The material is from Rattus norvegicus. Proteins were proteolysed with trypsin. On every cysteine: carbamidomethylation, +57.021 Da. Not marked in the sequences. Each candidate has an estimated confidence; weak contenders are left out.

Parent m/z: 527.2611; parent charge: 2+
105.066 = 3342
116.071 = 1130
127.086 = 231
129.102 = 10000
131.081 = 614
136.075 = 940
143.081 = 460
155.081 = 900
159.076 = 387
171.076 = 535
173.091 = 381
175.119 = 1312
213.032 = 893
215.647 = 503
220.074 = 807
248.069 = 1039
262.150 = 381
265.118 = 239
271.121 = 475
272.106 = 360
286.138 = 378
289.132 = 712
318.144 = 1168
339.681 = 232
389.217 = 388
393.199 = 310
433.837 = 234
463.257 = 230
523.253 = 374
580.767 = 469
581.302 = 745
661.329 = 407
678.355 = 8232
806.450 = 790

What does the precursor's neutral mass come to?
Subtract 1.00728 from the m/z and multiply the result by 2: 1052.508 Da.

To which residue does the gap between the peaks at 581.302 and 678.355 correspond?
A residue mass of 97.053, that of proline (P), matches the observed gap of 97.053.

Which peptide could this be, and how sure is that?
SCKPGYVSR [99%]

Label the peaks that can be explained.
136.075,Y immonium
175.119,y(1)
220.074,a(2)
248.069,b(2)
262.150,y(2)
318.144,int PGY
339.681,y(6) 2+
581.302,y(5)
661.329,y(6)-NH3
678.355,y(6)
806.450,y(7)

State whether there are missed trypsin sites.
Count: 0.

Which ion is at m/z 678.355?
Assignment for m/z 678.355: y(6), i.e. the last 6 residues (PGYVSR), charge 1+.

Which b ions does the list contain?
b2.